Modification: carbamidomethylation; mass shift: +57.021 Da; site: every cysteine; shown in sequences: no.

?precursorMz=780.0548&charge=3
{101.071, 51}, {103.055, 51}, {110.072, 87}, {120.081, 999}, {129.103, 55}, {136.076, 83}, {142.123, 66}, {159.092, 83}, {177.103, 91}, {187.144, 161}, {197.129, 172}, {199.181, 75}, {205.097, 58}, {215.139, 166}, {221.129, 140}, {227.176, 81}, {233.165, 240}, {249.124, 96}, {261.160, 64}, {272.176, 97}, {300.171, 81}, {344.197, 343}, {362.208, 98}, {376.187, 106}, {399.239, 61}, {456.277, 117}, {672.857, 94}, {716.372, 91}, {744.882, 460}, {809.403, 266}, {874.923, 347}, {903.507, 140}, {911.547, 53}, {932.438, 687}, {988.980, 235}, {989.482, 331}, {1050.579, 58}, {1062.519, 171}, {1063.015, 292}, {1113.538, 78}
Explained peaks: {"y2": 272.18, "y8": 911.55, "y8++": 456.28, "y13++": 672.86, "y14++": 716.37, "y15++": 744.88, "y16++": 809.40, "y17++": 874.92, "y18++": 932.44, "y19++": 988.98, "y20++": 1062.52, "b2": 215.14, "b3": 362.21, "b2-H2O": 197.13, "b3-H2O": 344.20, "a2": 187.14, "internal-GF-CO": 177.10, "internal-GF": 205.10, "internal-TF-CO": 221.13, "internal-FI-CO": 233.17, "internal-TF": 249.12, "internal-FI": 261.16, "internal-FID": 376.19, "Imm-F": 120.08, "y19++ isotope": 989.48, "y20++ isotope": 1063.02}
Proposed peptides: {"LTFIDMEGSGFGGDLEALRGPR": "fairly confident, 90%"}
Modified residues: none | Formula: C102H160N28O33S | Monoisotopic mass: 2337.1423 Da | Explained intensity: 85% | Observed mass: 2337.143 Da

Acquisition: The sample was taken from Homo sapiens. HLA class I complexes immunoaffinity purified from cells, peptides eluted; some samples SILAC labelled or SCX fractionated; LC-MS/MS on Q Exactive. Conditions of this sample: material: cells; extract: HLA class I bound peptides (immunoprecipitation); fraction: SCX fraction 3. Fragmented using HCD.